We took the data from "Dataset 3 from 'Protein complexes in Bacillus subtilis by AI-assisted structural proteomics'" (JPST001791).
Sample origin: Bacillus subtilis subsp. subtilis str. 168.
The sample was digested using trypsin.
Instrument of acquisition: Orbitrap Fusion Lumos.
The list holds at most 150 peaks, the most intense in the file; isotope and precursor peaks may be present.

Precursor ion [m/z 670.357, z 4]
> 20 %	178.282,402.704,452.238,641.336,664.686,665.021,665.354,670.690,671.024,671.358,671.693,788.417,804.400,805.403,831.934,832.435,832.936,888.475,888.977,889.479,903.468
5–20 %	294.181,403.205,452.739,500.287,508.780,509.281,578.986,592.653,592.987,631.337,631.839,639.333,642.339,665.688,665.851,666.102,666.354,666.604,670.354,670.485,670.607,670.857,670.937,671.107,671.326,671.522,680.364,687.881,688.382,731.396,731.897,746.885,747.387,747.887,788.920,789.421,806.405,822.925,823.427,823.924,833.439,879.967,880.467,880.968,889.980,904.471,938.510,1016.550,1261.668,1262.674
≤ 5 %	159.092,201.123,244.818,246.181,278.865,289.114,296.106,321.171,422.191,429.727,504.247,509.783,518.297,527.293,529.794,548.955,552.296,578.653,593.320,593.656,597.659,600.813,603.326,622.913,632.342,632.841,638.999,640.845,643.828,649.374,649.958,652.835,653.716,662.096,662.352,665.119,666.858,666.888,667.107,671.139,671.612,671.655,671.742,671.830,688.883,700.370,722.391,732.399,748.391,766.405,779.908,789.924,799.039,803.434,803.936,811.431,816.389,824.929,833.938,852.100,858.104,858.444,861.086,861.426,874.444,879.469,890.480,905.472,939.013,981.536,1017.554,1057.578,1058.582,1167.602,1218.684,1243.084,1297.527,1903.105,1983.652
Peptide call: RQELNYVLSNSLGFGGHNATLIFK
Estimated confidence: very likely
Lower-ranked matches: none found
Modified residues: none; Elemental formula: C121H188N34O35; Calculated monoisotopic mass: 2677.3976 Da; Explained intensity: 59%; From protein: 3-oxoacyl-[acyl-carrier-protein] synthase 2 (fabF, O34340); Taxon: Bacillus subtilis; Order not fixed by the main ion series: R1-L4, G13-F14, G15-I22, F23-K24
Matched peaks: [(888.977, "y17++ iso1"), (888.475, "y17++"), (831.934, "y16++"), (804.400, "b6+"), (889.479, "y17++ iso2"), (832.435, "y16++ iso1"), (452.238, "b7++"), (903.468, "b7+"), (641.336, "b5+"), (832.936, "y16++ iso2"), (805.403, "b6+ iso1"), (402.704, "b6++"), (788.417, "y15++"), (452.739, "b7++ iso1"), (670.607, "parent++++ iso1"), (631.337, "y12++"), (631.839, "y12++ iso1"), (788.920, "y15++ iso1"), (688.382, "y13++ iso1"), (904.471, "b7+ iso1"), (666.102, "parent-NH3++++"), (666.354, "parent-NH3++++ iso1"), (731.897, "y14++ iso1"), (687.881, "y13++"), (889.980, "y17++ iso3"), (879.967, "y17-NH3++"), (670.857, "parent++++ iso2"), (731.396, "y14++"), (789.421, "y15++ iso2"), (642.339, "b5+ iso1"), (666.604, "parent-NH3++++ iso2"), (823.427, "y16-NH3++"), (833.439, "y16++ iso3"), (294.181, "y2+"), (403.205, "b6++ iso1"), (671.107, "parent++++ iso3"), (508.780, "b8++"), (592.653, "y17+++"), (1261.668, "y12+"), (592.987, "y17+++ iso1"), (823.924, "y16-NH3++ iso1"), (509.281, "b8++ iso1"), (880.467, "y17-NH3++ iso1"), (806.405, "b6+ iso2"), (670.354, "parent++++"), (1262.674, "y12+ iso1"), (880.968, "y17-NH3++ iso2"), (822.925, "y16-H2O++"), (1016.550, "b8+"), (509.783, "b8++ iso2"), (688.883, "y13++ iso2"), (732.399, "y14++ iso2"), (1017.554, "b8+ iso1"), (879.469, "y17-H2O++"), (1057.578, "y10+"), (1058.582, "y10+ iso1"), (789.924, "y15++ iso3"), (666.858, "parent-NH3++++ iso3"), (593.320, "y17+++ iso2"), (652.835, "b11++"), (905.472, "b7+ iso2"), (201.123, "internal-LS"), (722.391, "y14-H2O++"), (632.342, "y12++ iso2"), (643.828, "b11-H2O++"), (632.841, "y12++ iso3"), (700.370, "b12-H2O++"), (593.656, "y17+++ iso3"), (552.296, "b9++"), (527.293, "b4+"), (779.908, "y15-NH3++"), (289.114, "internal-SNS"), (321.171, "b5++")]